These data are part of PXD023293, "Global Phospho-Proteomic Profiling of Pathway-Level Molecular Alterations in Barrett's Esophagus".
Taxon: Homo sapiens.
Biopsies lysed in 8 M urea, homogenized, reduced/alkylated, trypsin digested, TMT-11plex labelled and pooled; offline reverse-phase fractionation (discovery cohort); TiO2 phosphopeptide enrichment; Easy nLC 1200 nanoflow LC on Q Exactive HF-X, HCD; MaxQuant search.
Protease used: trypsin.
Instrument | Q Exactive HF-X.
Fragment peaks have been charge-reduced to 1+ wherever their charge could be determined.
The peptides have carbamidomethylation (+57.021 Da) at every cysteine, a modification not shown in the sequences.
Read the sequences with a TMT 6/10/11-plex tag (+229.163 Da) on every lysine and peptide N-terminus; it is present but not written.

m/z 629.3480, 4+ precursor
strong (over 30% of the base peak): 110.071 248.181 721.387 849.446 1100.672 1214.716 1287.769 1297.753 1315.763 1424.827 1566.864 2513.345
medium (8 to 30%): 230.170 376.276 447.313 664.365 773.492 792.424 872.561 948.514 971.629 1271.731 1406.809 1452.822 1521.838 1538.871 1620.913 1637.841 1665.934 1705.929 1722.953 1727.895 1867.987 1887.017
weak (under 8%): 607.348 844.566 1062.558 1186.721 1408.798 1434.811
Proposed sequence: KGEVVENTHNVGAGGCAK (prob. 99%)
Mods: only the fixed ones; Elemental formula: C98[13C]12H183N28[15N]3O33S; Explained intensity: 83%; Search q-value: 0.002; From protein: Gastrokine-2 (GKN2, Q86XP6); Termini: one end was not made by the enzyme
Fragment assignments: Imm-H at 110.07, tag ion at 230.17, y1 at 376.28, y2 at 447.31, y3 at 607.35, y4 at 664.37, y5 at 721.39, b3 at 773.49, y6 at 792.42, a4 at 844.57, y7 at 849.45, b4 at 872.56, y8 at 948.51, b5 at 971.63, y9 at 1062.56, b6 at 1100.67, a7 at 1186.72, b7 at 1214.72, a8 at 1287.77, b8-H2O at 1297.75, b8 at 1315.76, a9 at 1424.83, b9-H2O at 1434.81, b9 at 1452.82, a10 at 1538.87, b10 at 1566.86, b11 at 1665.93, b12-NH3 at 1705.93, b12 at 1722.95